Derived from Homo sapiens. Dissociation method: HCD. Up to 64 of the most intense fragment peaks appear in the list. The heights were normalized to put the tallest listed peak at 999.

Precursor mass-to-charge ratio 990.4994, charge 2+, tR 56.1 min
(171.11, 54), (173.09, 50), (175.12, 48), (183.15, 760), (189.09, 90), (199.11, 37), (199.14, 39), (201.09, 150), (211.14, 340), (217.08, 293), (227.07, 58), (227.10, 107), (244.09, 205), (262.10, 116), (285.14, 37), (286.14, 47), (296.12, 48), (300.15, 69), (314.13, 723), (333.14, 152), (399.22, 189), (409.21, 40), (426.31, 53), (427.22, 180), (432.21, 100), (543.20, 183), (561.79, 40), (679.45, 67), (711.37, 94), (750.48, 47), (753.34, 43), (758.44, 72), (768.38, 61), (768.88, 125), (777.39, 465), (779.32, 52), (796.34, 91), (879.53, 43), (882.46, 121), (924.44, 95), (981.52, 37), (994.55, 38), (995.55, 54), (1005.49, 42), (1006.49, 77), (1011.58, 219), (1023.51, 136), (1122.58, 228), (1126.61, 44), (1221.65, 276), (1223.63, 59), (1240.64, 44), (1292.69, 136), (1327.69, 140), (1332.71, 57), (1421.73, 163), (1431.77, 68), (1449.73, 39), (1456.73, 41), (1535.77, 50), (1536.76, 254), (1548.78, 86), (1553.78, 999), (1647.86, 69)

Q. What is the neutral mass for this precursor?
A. 1978.984 Da, where the mass equals 2 times (m/z − 1.00728).

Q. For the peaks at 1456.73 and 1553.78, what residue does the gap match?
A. Gap 97.05: proline (P), residue mass 97.05.

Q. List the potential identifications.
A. SEPIPESNDGPVKVVVAEN 99%

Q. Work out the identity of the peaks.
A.
| m/z | ion |
|---|---|
| 262.10 | y2 |
| 333.14 | y3 |
| 432.21 | y4 |
| 758.44 | y7 |
| 1011.58 | y10 |
| 1126.61 | y11 |
| 1240.64 | y12 |
| 1327.69 | y13 |
| 1456.73 | y14 |
| 1553.78 | y15 |
| 777.39 | y15 2+ |
| 882.46 | y17 2+ |
| 217.08 | b2 |
| 314.13 | b3 |
| 427.22 | b4 |
| 1449.73 | b14 |
| 1548.78 | b15 |
| 1647.86 | b16 |
| 244.09 | y2-H2O |
| 994.55 | y10-NH3 |
| 1223.63 | y12-NH3 |
| 1535.77 | y15-H2O |
| 1536.76 | y15-NH3 |
| 768.38 | y15-H2O 2+ |
| 768.88 | y15-NH3 2+ |
| 296.12 | b3-H2O |
| 409.21 | b4-H2O |
| 189.09 | a2 |
| 286.14 | a3 |
| 399.22 | a4 |
| 1421.73 | a14 |
| 171.11 | int(VA) |
| 173.09 | int(AE-CO) |
| 183.15 | int(PI-CO) |
| 199.11 | int(EP-CO) |
| 199.14 | int(VV) |
| 201.09 | int(AE) |
| 211.14 | int(PI) |
| 227.10 | int(EP) |
| 300.15 | int(VAE) |
| 426.31 | int(VKVV) |
| 543.20 | int(PESND) |

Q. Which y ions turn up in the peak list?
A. y2, y3, y4, y7, y10, y11, y12, y13, y14, y15 and y17.

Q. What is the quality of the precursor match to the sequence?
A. Taking 990.4997 as the calculated m/z, the error equals -0.3 ppm.

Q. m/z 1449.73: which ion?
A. Peak m/z 1449.73 -> b14: the first 14 residues (SEPIPESNDGPVKV), charge 1+.

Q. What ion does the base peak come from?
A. m/z 1553.78 = y15; the last 15 residues (PESNDGPVKVVVAEN), charge 1+.